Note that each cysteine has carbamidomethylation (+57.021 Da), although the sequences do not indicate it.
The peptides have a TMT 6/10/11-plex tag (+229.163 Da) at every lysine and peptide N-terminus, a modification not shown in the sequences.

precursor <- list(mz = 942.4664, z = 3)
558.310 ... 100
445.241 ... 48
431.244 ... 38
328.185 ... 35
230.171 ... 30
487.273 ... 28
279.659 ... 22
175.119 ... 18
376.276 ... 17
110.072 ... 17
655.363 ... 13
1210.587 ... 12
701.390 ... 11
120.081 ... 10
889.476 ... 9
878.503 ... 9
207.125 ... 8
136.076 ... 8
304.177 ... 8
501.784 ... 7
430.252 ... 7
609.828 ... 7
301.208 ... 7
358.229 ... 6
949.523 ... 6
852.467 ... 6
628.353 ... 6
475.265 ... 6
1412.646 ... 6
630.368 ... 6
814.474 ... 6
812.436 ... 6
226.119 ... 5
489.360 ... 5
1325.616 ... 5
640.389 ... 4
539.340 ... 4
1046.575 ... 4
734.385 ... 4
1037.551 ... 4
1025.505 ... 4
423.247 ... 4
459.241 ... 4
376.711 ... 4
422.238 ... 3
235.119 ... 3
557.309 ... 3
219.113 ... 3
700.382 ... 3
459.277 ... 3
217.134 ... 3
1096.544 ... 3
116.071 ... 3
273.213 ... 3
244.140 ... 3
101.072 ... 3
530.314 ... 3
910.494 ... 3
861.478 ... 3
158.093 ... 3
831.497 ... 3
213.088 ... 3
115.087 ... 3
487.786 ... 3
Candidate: QEAPPHIFSISDNAYQFM[Oxidation]LTDR
Estimated probability: 0.90
PTMs: oxidation on M18
Chemical formula: C123[13C]4H190N31[15N]O39S
Monoisotopic mass: 2824.3693 Da
Share of listed intensity explained: 57%
Bond coverage: 7 of 21
Order not shown by the fragments: P5-H6, F8-D21
Assigned peaks:
- 175.119: y1+
- 358.229: b1+
- 487.273: b2+
- 558.310: b3+
- 655.363: b4+
- 889.476: b6+
- 445.241: b6++
- 501.784: b7++
- 158.093: y1-NH3+
- 734.385: y6-CH4SO+
- 1025.505: y8-CH4SO+
- 1096.544: y9-CH4SO+
- 1210.587: y10-CH4SO+
- 1325.616: y11-CH4SO+
- 1412.646: y12-CH4SO+
- 609.828: b9-H2O++
- 459.277: a2+
- 530.314: a3+
- 861.478: a6+
- 207.125: int(PH-CO)
- 235.119: int(PH)
- 101.072: Q immonium
- 110.072: H immonium
- 120.081: F immonium
- 136.076: Y immonium
- 230.171: cleaved tag

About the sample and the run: The biological source of the sample is Mus musculus. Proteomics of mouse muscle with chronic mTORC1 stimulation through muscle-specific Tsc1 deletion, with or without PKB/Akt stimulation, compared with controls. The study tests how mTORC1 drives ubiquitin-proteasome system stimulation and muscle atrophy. The proteins had been digested by trypsin. For these measurements the instrument was Q Exactive HF.